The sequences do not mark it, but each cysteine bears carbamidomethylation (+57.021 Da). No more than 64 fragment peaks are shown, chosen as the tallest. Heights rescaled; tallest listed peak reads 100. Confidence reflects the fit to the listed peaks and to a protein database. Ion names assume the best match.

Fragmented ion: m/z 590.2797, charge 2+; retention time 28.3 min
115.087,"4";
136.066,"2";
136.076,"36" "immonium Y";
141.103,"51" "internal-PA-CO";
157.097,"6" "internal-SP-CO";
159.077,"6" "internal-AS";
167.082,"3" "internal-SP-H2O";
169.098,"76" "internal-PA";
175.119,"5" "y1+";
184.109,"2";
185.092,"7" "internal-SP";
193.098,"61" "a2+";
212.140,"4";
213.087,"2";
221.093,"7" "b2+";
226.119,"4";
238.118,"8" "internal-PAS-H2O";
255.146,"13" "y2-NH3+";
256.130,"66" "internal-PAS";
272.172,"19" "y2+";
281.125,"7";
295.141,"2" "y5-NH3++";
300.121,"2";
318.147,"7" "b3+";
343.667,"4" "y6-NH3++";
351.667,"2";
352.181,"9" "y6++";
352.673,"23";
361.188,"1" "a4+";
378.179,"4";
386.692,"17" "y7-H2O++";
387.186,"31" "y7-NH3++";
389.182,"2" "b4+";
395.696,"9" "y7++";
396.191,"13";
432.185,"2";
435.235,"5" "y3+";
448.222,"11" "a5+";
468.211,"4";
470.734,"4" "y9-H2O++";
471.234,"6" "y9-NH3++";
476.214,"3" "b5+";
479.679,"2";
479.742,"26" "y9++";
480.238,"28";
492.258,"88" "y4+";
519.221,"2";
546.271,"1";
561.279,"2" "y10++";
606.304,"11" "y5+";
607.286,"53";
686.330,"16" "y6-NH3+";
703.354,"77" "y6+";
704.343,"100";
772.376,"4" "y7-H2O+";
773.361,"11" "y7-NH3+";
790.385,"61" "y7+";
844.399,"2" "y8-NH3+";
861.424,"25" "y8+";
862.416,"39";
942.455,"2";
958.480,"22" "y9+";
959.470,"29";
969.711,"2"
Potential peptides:
  GYPASPNGYPR at M+1, probability 0.90
Modified residues: none; Intensity explained: 71%; From protein: Bone morphogenetic protein 5 (BMP5, P22003); Protein positions: 115-125; Taxon: Homo sapiens; Order taken from the database: none

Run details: The sample analysed here came from Homo sapiens. Protein digestion was performed with trypsin. The technique used to fragment the peptides was HCD.